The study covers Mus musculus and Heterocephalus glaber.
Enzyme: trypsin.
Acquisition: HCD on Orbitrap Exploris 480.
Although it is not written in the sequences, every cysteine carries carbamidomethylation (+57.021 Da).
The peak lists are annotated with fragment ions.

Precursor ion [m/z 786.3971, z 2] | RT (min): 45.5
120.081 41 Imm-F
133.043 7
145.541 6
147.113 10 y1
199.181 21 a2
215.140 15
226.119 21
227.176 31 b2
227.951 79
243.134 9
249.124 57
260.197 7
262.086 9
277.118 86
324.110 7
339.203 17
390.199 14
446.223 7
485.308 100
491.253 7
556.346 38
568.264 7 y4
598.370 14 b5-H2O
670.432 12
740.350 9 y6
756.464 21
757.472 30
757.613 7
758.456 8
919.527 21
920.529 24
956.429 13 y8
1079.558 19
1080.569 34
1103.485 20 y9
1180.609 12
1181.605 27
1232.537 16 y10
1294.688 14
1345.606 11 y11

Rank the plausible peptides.
LLLEFTDTAYEEK
Reliability: high, 99%
Probably mixed in: FELTCYSLAPQIK [z=2] - y2 (260.197), b2 (277.118), y4 (485.308), b4 (491.253), y5 (556.346), y7 (756.464), y8 (919.527), y9 (1079.558), y10 (1180.609)